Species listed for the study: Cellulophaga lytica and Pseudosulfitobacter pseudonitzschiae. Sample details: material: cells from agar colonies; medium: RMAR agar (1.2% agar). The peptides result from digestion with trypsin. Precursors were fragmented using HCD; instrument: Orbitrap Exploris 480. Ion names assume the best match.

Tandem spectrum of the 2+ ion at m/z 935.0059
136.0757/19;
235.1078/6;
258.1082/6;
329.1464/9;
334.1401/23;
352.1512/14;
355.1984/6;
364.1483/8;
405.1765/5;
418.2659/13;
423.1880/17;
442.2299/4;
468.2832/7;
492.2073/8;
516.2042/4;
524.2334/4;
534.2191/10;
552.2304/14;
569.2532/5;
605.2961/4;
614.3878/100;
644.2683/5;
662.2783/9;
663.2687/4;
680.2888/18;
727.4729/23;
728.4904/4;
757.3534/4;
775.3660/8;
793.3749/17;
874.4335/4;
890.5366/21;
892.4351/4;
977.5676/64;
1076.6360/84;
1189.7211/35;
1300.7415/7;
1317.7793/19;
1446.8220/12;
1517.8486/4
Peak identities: 418.2659 [y4+], 614.3878 [y6+], 727.4729 [y7+], 890.5366 [y8+], 977.5676 [y9+], 1076.6360 [y10+], 1189.7211 [y11+], 1317.7793 [y12+], 1446.8220 [y13+], 1517.8486 [y14+], 352.1512 [b3+], 423.1880 [b4+], 552.2304 [b5+], 680.2888 [b6+], 793.3749 [b7+], 892.4351 [b8+], 1300.7415 [y12-NH3+], 334.1401 [b3-H2O+], 405.1765 [b4-H2O+], 534.2191 [b5-H2O+], 662.2783 [b6-H2O+], 663.2687 [b6-NH3+], 775.3660 [b7-H2O+], 874.4335 [b8-H2O+], 524.2334 [a5+], 235.1078 [int(YA)], 258.1082 [int(EQ)], 329.1464 [int(AEQ)], 355.1984 [int(PVSA)], 364.1483 [int(YAE)], 442.2299 [int(AEQI)], 468.2832 [int(PVSAL)], 492.2073 [int(YAEQ)], 136.0757 [immonium Y]
Top hit: STYAEQIVSYIPVSALK
Estimated confidence: 0.99
Competing matches: n/a
Modified residues: none; Chemical formula: C86H137N19O27; Matched intensity: 96%; Backbone bonds with an ion: 10 of 16; Taxon: Cellulophaga lytica; Observed mass: 1867.997 Da; Residues the ladder does not order: S1-Y3, P12-V13, S14-K17